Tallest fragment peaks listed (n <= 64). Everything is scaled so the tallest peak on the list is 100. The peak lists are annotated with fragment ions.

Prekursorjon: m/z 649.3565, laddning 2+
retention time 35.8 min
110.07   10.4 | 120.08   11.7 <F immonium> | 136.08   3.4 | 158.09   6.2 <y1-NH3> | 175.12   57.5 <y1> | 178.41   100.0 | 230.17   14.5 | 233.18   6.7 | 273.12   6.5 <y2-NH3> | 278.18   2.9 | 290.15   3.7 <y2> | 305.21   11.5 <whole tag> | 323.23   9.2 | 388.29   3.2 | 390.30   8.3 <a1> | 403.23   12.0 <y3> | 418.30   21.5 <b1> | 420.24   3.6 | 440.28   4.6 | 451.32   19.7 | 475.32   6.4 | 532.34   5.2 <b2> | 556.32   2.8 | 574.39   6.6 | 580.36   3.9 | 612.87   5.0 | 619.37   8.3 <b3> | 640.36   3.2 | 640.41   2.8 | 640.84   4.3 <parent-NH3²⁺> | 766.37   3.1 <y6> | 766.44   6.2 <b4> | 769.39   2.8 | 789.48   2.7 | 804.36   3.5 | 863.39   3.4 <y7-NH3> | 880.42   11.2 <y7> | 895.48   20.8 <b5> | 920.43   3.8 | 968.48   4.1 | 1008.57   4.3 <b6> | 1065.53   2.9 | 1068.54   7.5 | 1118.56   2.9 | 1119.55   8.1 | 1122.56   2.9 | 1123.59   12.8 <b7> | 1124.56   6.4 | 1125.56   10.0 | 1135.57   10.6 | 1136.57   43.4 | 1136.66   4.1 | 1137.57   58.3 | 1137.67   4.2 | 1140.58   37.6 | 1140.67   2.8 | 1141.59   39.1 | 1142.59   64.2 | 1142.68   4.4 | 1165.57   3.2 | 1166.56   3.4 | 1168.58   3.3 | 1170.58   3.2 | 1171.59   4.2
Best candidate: (tmtpro)-INSFELDR
Assignment confidence: near certain
Runners-up: none
PTMs: a TMTpro tag on the N-terminus | Molecular formula: C51[13C]7H93N13[15N]2O18 | Share of listed intensity explained: 28% | From protein: UDP-N-acetylglucosamine transferase subunit ALG14 (ALG14, Q96F25) | Location: 81-88

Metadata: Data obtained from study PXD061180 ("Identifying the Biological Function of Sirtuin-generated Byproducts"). The sample was sourced from Homo sapiens. Protein digestion was performed with trypsin. Instrument: Orbitrap Fusion Lumos, HCD.